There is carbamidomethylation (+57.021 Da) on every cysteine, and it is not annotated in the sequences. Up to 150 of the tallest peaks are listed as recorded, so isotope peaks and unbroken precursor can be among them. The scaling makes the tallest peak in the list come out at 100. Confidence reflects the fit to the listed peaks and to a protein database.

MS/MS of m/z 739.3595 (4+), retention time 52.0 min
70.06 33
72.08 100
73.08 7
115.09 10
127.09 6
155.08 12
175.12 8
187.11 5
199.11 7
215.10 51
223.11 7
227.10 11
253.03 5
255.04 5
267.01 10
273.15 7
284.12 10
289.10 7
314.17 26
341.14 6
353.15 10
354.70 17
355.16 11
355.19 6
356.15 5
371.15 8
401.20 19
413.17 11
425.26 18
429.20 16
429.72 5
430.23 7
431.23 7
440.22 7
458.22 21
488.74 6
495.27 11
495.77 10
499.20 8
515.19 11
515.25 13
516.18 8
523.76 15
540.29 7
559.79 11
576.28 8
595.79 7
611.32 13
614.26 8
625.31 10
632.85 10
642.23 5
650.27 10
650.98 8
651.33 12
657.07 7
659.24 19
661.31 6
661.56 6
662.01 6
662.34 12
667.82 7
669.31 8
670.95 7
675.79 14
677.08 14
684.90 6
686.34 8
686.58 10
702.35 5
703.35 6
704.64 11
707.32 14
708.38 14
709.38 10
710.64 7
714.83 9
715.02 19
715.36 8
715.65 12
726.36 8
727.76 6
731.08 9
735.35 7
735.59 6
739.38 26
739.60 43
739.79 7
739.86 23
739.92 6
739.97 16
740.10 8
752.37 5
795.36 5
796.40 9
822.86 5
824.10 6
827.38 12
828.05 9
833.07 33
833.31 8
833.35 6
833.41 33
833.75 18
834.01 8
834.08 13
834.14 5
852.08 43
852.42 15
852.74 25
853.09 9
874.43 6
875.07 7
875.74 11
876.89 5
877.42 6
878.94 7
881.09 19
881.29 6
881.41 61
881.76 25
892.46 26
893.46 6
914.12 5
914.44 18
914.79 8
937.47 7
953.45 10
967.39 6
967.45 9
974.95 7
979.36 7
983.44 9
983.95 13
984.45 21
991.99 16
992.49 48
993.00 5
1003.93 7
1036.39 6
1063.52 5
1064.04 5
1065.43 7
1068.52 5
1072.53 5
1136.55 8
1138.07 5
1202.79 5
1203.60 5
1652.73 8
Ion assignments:
175.12 y1 +R
425.26 y3 +HL
540.29 y4 +D
611.32 y5 +A
708.38 y6 +P
354.70 y6 2+
892.46 y8 +PS
495.27 y9 2+ +P
523.76 y10 2+ +G
651.33 y13 2+ +PSA
878.94 y17 2+
991.99 y19 2+ +PE
715.02 y20 3+ +C
833.07 y23 3+ +PEQ
852.08 y24 3+ +G
881.09 y25 3+ +S
914.12 y26 3+ +V
215.10 b2 +VD
314.17 b3 +V
401.20 b4 +S
458.22 b5 +G
827.38 b15 2+
983.44 b19 2+
874.43 y8-H2O
515.25 y10-NH3 2+
1063.52 y20-NH3 2+
440.22 b5-H2O
795.36 b8-NH3
974.95 b19-NH3 2+
187.11 a2
430.23 a5
127.09 internal GP-CO
155.08 internal GP
199.11 internal PE-CO
227.10 internal PE
289.10 internal QC
356.15 internal PEE
515.19 internal PEQC
516.18 internal CPEE
70.06 imm(P)
72.08 imm(V)
73.08 imm(V) isotope
495.77 y9 2+ isotope
715.36 y20 3+ isotope
893.46 y8 isotope
983.95 b19 2+ isotope
984.45 b19 2+ 2nd isotope
Match: VDVSGPEQCPEEGRLPSAGPPSPADHLR
P(correct): 0.99
Competing matches: n/a
Molecular formula: C124H196N38O44S; Calculated monoisotopic mass: 2953.3988 Da; Error: +3.4 ppm; Explained intensity: 41%; Bonds covered: 16 of 27; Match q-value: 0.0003; Measured neutral mass: 2953.409 Da; Stretches of unproven order: V1-D2, P6-Q8, P10-E11, E12-L15, P16-A18, P21-S22, H26-L27

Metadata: Species of origin: Morus alba. Experimental condition: material: suspension culture cells; extract: total protein, phenol extraction, tryptic digest. Enzyme: trypsin. The instrument in this experiment was 6550 iFunnel Q-TOF LC/MS; ions were fragmented by CID.